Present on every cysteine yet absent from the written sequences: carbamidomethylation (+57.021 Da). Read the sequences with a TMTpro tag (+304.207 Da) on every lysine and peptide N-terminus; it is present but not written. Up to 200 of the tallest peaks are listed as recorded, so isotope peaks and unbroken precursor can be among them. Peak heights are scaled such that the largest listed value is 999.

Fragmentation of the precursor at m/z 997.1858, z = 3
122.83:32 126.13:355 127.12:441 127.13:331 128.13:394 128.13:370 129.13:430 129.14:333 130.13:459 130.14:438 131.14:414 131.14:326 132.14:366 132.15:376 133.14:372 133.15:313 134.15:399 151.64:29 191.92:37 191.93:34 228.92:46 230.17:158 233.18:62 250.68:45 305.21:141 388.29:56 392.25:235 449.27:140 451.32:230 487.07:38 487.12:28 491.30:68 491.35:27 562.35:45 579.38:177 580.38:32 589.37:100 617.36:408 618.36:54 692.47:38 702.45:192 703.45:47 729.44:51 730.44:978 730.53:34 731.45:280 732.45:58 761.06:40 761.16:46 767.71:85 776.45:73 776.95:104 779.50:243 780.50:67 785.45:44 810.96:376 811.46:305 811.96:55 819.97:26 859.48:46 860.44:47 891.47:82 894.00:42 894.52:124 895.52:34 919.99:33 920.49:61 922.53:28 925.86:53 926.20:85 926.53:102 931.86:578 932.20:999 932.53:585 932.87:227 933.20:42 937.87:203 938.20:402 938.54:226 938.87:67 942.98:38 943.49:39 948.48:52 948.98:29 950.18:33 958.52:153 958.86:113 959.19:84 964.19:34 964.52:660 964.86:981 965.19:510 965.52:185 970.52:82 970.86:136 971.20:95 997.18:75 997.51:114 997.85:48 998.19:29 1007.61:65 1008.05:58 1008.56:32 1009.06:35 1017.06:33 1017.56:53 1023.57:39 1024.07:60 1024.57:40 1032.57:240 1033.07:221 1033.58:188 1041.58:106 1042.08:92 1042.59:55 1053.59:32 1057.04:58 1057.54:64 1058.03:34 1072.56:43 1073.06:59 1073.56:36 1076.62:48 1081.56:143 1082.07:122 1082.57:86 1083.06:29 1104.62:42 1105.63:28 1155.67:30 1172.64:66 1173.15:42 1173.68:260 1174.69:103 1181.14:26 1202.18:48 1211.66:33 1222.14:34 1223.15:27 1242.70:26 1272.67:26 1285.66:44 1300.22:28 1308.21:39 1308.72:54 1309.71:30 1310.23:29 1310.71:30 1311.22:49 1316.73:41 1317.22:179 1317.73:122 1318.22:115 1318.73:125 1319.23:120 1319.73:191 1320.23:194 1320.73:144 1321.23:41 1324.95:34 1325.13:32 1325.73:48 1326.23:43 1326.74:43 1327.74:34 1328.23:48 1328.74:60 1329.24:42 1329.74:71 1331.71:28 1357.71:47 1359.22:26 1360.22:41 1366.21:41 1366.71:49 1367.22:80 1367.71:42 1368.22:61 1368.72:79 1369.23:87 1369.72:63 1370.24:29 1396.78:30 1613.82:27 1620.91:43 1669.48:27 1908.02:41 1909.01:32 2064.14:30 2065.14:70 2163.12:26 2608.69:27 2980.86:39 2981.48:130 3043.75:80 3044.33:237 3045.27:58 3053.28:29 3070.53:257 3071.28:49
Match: SGPALPPEGTLARS[+79.9663]PS[+79.9663]IDSIQK
Est. probability: 99%
Modifications: phosphorylation on S14 and phosphorylation on S16; Chemical formula: C112[13C]14H213N29[15N]4O45P2; Monoisotopic mass: 2988.5220 Da; Precursor error: +4.5 ppm; Explained intensity: 57%; Bonds covered: 13 of 21; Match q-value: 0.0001; Source protein: Catenin delta-2 (Ctnnd2, O35927); Species: Mus musculus; Residues whose order the peaks leave open: P3-A4, P6-E8, G9-T10, L11-R13, S14-S16
Peak identities:
126.13: tag reporter
127.12: tag reporter
127.13: tag reporter
128.13: tag reporter
128.13: tag reporter
129.13: tag reporter
129.14: tag reporter
130.13: tag reporter
130.14: tag reporter
131.14: tag reporter
131.14: tag reporter
132.14: tag reporter
132.15: tag reporter
133.14: tag reporter
133.15: tag reporter
134.15: tag reporter
305.21: tag ion
392.25: b1
449.27: b2
451.32: y1
562.35: y2-NH3
579.38: y2
580.38: y2 isotope
589.37: a4
617.36: b4
618.36: b4 isotope
692.47: y3
702.45: a5
703.45: a5 isotope
730.44: b5
731.45: b5 isotope
732.45: b5 2nd isotope
776.45: b13++
776.95: b13++ isotope
779.50: y4
780.50: y4 isotope
810.96: b14-H3PO4++
811.46: b14-H3PO4++ isotope
811.96: b14-H3PO4++ 2nd isotope
859.48: b15-H3PO4++
891.47: y13-H3PO4++
894.52: y5
895.52: y5 isotope
919.99: y14-H3PO4++
920.49: y14-H3PO4++ isotope
942.98: b16-H3PO4++
943.49: b16-H3PO4++ isotope
964.52: precursor-H3PO4+++
964.86: precursor-H3PO4+++ isotope
965.19: precursor-H3PO4+++ 2nd isotope
965.52: precursor-H3PO4+++ 3rd isotope
997.18: precursor+++
997.51: precursor+++ isotope
997.85: precursor+++ 2nd isotope
998.19: precursor+++ 3rd isotope
1007.61: y6
1053.59: b8
1057.04: b18-H3PO4++
1057.54: b18-H3PO4++ isotope
1058.03: b18-H3PO4++ 2nd isotope
1076.62: y7-H3PO4
1081.56: y17-H3PO4++
1082.07: y17-H3PO4++ isotope
1082.57: y17-H3PO4++ 2nd isotope
1173.68: y8-H3PO4
1174.69: y8-H3PO4 isotope
1211.66: b10
1620.91: b14-H3PO4

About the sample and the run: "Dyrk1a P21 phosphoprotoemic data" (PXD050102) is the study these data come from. Taxon: Mus musculus. Digestion protease: trypsin. Measured on Orbitrap Fusion (HCD).